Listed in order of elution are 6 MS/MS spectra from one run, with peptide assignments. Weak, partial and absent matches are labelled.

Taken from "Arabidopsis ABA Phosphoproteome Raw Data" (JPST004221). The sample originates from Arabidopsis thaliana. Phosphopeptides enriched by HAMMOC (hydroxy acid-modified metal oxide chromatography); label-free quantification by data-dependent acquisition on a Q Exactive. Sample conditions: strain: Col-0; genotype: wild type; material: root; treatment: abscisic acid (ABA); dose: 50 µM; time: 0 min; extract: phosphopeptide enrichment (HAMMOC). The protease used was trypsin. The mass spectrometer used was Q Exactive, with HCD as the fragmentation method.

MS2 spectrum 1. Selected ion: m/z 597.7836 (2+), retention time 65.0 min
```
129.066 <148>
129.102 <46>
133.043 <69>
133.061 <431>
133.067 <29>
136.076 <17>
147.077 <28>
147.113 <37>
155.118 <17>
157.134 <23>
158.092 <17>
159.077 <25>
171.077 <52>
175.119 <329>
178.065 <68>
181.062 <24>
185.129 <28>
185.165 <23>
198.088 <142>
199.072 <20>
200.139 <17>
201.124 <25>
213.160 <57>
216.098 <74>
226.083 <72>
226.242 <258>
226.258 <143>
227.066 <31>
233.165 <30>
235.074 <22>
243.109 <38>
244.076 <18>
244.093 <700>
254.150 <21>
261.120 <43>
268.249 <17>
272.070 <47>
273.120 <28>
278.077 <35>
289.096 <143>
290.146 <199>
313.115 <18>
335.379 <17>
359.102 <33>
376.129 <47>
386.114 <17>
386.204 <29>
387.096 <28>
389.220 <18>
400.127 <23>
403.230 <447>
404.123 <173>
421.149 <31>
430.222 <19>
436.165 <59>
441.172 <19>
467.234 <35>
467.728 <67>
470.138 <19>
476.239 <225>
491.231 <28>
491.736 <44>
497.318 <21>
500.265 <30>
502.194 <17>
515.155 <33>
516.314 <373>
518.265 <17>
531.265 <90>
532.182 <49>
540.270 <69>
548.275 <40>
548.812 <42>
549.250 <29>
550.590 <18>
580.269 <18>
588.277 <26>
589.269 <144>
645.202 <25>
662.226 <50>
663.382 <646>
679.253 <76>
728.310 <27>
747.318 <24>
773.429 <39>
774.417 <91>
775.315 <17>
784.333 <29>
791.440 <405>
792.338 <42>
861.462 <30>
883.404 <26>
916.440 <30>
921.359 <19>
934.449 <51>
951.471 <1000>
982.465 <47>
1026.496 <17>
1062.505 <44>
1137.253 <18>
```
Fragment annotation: 175.119 y(1), 290.146 y(2), 403.230 y(3), 516.314 y(4), 663.382 y(5), 791.440 y(6), 951.471 y(7), 476.239 y(7)++, 540.270 y(8)++, 244.093 b(2), 404.123 b(3), 532.182 b(4), 679.253 b(5), 792.338 b(6), 158.092 y(1)-NH3, 273.120 y(2)-NH3, 386.204 y(3)-NH3, 773.429 y(6)-H2O, 774.417 y(6)-NH3, 934.449 y(7)-NH3, 467.234 y(7)-H2O++, 467.728 y(7)-NH3++, 1062.505 y(8)-NH3, 531.265 y(8)-H2O++, 226.083 b(2)-H2O, 227.066 b(2)-NH3, 386.114 b(3)-H2O, 387.096 b(3)-NH3, 515.155 b(4)-NH3, 662.226 b(5)-NH3, 775.315 b(6)-NH3, 216.098 a(2), 376.129 a(3), 589.269 prec-NH3++, 289.096 internal-QC[Carbamidomethyl], 389.220 internal-QFI, 436.165 internal-C[Carbamidomethyl]QF, 549.250 internal-C[Carbamidomethyl]QFI, 133.043 C(cam) immonium
Suggested sequence: N[Deamidated]QC[Carbamidomethyl]QFILDR
Reliability: very high
Calculated mass: 1193.5499 Da
Precursor error: +2.3 ppm
Backbone bonds with an ion: 8 of 8
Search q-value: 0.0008

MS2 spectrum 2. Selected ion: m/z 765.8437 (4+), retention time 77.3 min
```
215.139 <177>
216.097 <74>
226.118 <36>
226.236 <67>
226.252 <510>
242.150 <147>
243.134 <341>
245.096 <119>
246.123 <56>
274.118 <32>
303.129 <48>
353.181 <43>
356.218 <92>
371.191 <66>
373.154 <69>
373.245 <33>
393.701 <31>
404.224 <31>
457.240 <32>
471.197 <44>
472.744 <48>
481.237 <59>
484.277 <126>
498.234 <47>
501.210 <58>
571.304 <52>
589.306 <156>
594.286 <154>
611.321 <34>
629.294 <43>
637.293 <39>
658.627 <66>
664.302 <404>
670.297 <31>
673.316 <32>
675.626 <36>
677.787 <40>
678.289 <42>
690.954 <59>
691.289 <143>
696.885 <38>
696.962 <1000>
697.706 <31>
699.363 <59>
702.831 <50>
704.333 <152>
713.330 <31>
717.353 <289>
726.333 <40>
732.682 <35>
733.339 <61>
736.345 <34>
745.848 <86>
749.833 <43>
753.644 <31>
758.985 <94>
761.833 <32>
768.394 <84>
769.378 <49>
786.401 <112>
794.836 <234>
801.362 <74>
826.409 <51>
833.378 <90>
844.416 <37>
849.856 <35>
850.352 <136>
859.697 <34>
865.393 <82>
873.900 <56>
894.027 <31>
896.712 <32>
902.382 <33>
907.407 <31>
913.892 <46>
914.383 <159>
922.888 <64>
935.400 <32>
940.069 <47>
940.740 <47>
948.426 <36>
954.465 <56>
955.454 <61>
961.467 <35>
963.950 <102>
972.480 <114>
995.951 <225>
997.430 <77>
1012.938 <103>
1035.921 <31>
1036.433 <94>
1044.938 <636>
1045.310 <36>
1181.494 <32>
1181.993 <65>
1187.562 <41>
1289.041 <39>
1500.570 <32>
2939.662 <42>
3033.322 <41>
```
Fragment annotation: 404.224 y(4), 589.306 y(6), 704.333 y(7), 833.378 y(8), 961.467 y(9), 481.237 y(9)++, 1187.562 y(11), 594.286 y(11)++, 794.836 y(14)++, 922.888 y(16)++, 1044.938 y(18)++, 696.962 y(18)+++, 758.985 y(19)+++, 1181.494 y(20)++, 1289.041 y(22)++, 859.697 y(22)+++, 902.382 y(23)+++, 940.069 y(24)+++, 243.134 b(2), 356.218 b(3), 484.277 b(4), 571.304 b(5), 699.363 b(6), 786.401 b(7), 972.480 b(8), 629.294 y(12)-NH3++, 702.831 y(13)-NH3++, 745.848 y(14)-H3PO4++, 849.856 y(15)-H2O++, 850.352 y(15)-NH3++, 873.900 y(16)-H3PO4++, 913.892 y(16)-H2O++, 914.383 y(16)-NH3++, 995.951 y(18)-H3PO4++, 1012.938 y(18)-CH4SO++, 1036.433 y(18)-NH3++, 768.394 b(7)-H2O, 769.378 b(7)-NH3, 954.465 b(8)-H2O, 955.454 b(8)-NH3, 215.139 a(2), 216.097 internal-QS, 242.150 internal-LQ, 245.096 internal-PM[Oxidation], 246.123 internal-SW-CO, 274.118 internal-SW, 303.129 internal-SQS, 353.181 internal-ELQ-H2O, 371.191 internal-ELQ, 373.154 internal-PM[Oxidation]Q, 457.240 internal-LQSQ, 501.210 internal-PM[Oxidation]QQ, 1181.993 y(20)++ 13C
Suggested sequence: IELQSQSWPM[Oxidation]QQS[Phospho]FSPEKEN[Deamidated]GQTGAR
Reliability: high
Calculated mass: 3059.3332 Da
Precursor error: +4.1 ppm
Backbone bonds with an ion: 15 of 25

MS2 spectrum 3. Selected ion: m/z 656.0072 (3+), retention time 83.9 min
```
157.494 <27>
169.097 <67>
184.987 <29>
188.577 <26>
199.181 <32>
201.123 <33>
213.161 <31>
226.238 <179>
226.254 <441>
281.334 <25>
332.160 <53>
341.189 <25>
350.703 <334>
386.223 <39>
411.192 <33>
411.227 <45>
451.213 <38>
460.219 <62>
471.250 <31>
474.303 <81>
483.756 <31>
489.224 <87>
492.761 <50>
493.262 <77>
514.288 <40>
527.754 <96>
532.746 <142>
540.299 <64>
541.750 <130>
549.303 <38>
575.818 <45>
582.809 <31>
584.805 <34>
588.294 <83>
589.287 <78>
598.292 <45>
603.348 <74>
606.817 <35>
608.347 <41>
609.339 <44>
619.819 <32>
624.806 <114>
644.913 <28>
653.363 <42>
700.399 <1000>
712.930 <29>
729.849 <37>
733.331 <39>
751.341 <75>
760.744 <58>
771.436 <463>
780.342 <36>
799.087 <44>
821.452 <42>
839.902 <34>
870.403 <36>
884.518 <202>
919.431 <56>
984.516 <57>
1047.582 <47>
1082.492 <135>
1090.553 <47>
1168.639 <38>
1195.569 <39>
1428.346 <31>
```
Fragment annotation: 474.303 y(4), 603.348 y(5), 700.399 y(6), 350.703 y(6)++, 771.436 y(7), 386.223 y(7)++, 884.518 y(8), 1047.582 y(9), 608.347 y(11)++, 751.341 b(7), 919.431 b(9), 460.219 b(9)++, 1082.492 b(10), 541.750 b(10)++, 1195.569 b(11), 598.292 b(11)++, 653.363 b(7)-H3PO4, 733.331 b(7)-H2O, 821.452 b(9)-H3PO4, 411.227 b(9)-H3PO4++, 451.213 b(9)-H2O++, 984.516 b(10)-H3PO4, 492.761 b(10)-H3PO4++, 532.746 b(10)-H2O++, 549.303 b(11)-H3PO4++, 589.287 b(11)-H2O++, 1168.639 b(12)-H3PO4, 624.806 b(12)-H2O++, 169.097 internal-PA, 201.123 internal-TV, 213.161 internal-VL, 332.160 internal-PAY
Suggested sequence: PKS[Phospho]TVGTPAYIAPEVLSR
Reliability: low
Not ruled out: PKST[Phospho]VGTPAYIAPEVLSR (very low); PKSTVGT[Phospho]PAYIAPEVLSR (very low)

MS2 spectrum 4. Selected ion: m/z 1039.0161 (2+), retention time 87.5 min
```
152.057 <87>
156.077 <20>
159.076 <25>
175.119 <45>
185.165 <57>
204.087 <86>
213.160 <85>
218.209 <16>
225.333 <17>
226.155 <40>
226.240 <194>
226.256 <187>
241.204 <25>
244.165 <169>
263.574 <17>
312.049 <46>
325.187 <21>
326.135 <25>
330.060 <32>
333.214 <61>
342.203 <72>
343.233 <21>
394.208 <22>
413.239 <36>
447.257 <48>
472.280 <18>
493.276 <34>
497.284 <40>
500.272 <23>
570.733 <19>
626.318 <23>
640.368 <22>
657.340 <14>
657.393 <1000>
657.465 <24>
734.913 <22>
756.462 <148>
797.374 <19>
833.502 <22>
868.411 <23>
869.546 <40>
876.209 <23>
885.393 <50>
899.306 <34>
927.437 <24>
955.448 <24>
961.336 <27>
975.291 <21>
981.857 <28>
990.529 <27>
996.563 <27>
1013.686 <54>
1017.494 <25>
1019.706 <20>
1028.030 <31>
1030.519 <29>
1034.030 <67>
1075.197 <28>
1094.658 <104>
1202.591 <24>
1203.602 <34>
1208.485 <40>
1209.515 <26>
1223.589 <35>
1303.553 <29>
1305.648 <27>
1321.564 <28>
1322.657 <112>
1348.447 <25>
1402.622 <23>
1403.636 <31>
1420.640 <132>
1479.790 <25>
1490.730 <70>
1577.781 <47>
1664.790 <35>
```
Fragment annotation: 333.214 y(3), 447.257 y(4), 657.393 y(6), 756.462 y(7), 869.546 y(8), 1094.658 y(10), 1664.790 y(16), 868.411 y(17)++, 213.160 b(2), 342.203 b(3), 413.239 b(4), 500.272 b(5), 1208.485 b(12), 1321.564 b(13), 1420.640 b(14), 640.368 y(6)-NH3, 1479.790 y(15)-H3PO4, 626.318 b(7)-H3PO4, 885.393 b(10)-H3PO4, 1223.589 b(13)-H3PO4, 1303.553 b(13)-H2O, 1322.657 b(14)-H3PO4, 1402.622 b(14)-H2O, 185.165 a(2), 472.280 a(5), 159.076 internal-AS, 325.187 internal-PLN, 1403.636 b(14)-H2O 13C
Suggested sequence: IVEASS[Phospho]GN[Deamidated]GSPQLVPLNSVK
Reliability: high
Calculated mass: 2076.0140 Da
Precursor error: +1.7 ppm
Backbone bonds with an ion: 10 of 19

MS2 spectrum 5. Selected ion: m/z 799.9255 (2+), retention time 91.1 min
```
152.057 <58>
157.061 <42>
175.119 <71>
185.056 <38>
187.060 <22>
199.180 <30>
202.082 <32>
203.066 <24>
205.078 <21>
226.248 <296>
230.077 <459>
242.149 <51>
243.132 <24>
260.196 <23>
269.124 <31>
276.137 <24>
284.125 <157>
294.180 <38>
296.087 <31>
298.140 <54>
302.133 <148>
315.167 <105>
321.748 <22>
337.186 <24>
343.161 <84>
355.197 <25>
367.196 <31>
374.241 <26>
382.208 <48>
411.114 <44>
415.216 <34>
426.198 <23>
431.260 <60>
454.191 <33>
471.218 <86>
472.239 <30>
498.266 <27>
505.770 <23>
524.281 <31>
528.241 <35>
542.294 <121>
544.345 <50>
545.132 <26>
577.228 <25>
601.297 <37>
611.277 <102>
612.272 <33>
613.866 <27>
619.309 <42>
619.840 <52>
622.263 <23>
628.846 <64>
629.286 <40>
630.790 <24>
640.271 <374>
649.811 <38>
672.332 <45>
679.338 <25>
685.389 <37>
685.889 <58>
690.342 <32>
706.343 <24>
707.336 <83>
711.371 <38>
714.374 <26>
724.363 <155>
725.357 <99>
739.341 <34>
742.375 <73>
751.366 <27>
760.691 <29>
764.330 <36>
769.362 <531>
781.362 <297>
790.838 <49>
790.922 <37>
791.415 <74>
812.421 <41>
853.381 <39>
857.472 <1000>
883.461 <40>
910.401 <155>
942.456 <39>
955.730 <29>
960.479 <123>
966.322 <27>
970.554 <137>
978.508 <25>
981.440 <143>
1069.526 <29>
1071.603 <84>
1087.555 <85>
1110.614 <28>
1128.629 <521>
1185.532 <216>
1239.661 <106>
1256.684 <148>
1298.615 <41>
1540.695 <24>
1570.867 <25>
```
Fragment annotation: 260.196 y(2), 374.241 y(3), 431.260 y(4), 544.345 y(5), 857.472 y(8), 970.554 y(9), 1071.603 y(10), 1128.629 y(11), 1256.684 y(12), 628.846 y(12)++, 685.389 y(13)++, 230.077 b(2), 343.161 b(3), 471.218 b(4), 528.241 b(5), 629.286 b(6), 742.375 b(7), 1110.614 y(11)-H2O, 1239.661 y(12)-NH3, 619.840 y(12)-H2O++, 454.191 b(4)-NH3, 611.277 b(6)-H2O, 724.363 b(7)-H2O, 202.082 a(2), 315.167 a(3), 601.297 a(6), 714.374 a(7), 790.922 prec-H2O++, 791.415 prec-NH3++, 242.149 internal-IQ, 243.132 internal-EL, 685.889 y(13)++ 13C
Suggested sequence: NN[Deamidated]IQGTIPSELGNLK
Reliability: moderate
Not ruled out: N[Deamidated]NIQGTIPSELGNLK (very low)

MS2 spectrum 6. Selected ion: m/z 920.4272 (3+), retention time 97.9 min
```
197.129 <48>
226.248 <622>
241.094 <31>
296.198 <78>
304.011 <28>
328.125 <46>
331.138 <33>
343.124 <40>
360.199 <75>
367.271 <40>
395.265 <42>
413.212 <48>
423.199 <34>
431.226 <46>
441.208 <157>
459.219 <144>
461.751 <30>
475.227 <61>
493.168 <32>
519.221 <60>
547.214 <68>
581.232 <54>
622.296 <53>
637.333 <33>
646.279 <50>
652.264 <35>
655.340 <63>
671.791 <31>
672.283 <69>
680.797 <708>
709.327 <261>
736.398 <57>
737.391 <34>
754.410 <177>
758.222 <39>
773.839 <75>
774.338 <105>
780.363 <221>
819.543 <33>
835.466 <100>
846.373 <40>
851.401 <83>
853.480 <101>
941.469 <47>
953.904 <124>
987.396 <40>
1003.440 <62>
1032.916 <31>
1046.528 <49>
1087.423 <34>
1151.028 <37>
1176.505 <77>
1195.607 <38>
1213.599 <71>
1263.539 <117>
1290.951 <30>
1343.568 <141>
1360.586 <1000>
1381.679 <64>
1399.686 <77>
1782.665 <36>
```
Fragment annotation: 360.199 y(3), 475.227 y(4), 622.296 y(5), 709.327 y(6), 780.363 y(7), 851.401 y(8), 1176.505 y(12), 1263.539 y(13), 1360.586 y(14), 680.797 y(14)++, 773.839 y(15)++, 953.904 y(19)++, 1003.440 y(20)++, 1151.028 y(23)++, 459.219 b(6), 655.340 b(8), 754.410 b(9), 853.480 b(10), 1213.599 b(14), 1399.686 b(15), 1343.568 y(14)-NH3, 671.791 y(14)-H2O++, 672.283 y(14)-NH3++, 241.094 b(4)-H2O, 328.125 b(5)-H2O, 441.208 b(6)-H2O, 637.333 b(8)-H2O, 736.398 b(9)-H2O, 835.466 b(10)-H2O, 1195.607 b(14)-H2O, 1381.679 b(15)-H2O, 431.226 a(6), 197.129 internal-PV, 296.198 internal-PVV, 331.138 internal-SGW, 395.265 internal-PVVV, 774.338 y(15)++ 13C
Suggested sequence: SGGGSLPVVVSESGWPSN[Ammonia-loss]GGNAASFDNAR
Reliability: low
Not ruled out: SGGGSLPVVVSESGWPSNGGN[Ammonia-loss]AASFDNAR (very low)